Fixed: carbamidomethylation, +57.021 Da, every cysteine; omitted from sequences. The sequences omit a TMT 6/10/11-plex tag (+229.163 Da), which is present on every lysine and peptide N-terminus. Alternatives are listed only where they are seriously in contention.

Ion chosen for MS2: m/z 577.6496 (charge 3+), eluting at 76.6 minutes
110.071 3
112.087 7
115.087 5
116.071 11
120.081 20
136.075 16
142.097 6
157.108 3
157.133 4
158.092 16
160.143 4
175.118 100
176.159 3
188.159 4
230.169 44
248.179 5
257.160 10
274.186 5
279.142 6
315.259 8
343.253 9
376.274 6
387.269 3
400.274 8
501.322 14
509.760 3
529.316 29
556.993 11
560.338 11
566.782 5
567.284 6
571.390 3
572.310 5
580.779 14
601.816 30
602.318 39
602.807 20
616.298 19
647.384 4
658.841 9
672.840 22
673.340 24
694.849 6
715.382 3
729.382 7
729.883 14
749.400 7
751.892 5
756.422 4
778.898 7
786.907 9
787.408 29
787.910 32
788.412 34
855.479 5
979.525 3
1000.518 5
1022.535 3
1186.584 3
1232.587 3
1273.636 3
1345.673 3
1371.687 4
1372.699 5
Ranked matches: unknown

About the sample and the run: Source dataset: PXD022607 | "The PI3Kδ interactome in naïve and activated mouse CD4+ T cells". Organism: Mus musculus. Enzymatic digestion was performed using trypsin. Recorded with HCD fragmentation (instrument: Q Exactive Plus).